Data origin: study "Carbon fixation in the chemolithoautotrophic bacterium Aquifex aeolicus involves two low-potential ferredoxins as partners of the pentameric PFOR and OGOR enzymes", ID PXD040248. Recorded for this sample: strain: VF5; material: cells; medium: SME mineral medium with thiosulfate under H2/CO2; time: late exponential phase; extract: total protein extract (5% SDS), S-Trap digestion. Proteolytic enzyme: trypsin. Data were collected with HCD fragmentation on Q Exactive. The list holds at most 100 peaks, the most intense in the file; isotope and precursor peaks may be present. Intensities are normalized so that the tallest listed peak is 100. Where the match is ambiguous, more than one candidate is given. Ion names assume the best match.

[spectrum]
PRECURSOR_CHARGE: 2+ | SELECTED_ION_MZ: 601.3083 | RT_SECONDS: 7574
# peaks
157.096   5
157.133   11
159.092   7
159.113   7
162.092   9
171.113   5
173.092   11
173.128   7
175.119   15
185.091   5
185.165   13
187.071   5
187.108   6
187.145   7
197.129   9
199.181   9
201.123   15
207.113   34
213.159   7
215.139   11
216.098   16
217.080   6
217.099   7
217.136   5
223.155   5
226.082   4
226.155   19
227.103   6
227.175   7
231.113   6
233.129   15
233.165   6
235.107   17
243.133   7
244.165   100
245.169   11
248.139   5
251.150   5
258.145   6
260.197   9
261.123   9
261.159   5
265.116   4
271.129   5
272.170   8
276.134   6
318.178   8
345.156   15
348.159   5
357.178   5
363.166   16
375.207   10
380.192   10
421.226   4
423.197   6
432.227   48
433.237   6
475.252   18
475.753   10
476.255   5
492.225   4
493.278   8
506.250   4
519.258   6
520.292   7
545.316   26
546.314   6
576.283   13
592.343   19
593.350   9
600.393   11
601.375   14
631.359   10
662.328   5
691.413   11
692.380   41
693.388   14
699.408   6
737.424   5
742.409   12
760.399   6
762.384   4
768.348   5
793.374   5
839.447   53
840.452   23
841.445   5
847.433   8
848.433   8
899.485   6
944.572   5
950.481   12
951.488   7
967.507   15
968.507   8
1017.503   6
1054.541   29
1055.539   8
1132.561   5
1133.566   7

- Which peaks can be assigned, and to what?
  171.113 internal IG | 207.113 a2 | 216.098 internal SQ | 226.155 y2-18 | 233.165 internal FI-28 | 235.107 b2 | 244.165 y2 | 245.169 y2+i | 248.139 internal QF-28 | 261.159 internal FI | 276.134 internal QF | 345.156 b3-18 | 363.166 b3 | 375.207 y3 | 432.227 y4 | 492.225 b4-18 | 519.258 y9-17^2 | 545.316 y5 | 546.314 y5+i | 692.380 y6 | 693.388 y6+i | 839.447 y7 | 840.452 y7+i | 950.481 y8-17 | 951.488 y8-17+i | 967.507 y8 | 968.507 y8+i | 1054.541 y9 | 1055.539 y9+i

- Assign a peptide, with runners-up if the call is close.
  FSQFFIGMPK
Estimated probability: 99%
Apparently also in the isolation window: LEHLVVVSPYEDGLSEYAHIK (4+), giving 243.133 b2 | 260.197 y2 | 380.192 b3 | 493.278 b4 | 592.343 b5 | 631.359 y5 | 691.413 b6 | 760.399 y6 | 847.433 y7 | 1132.561 y10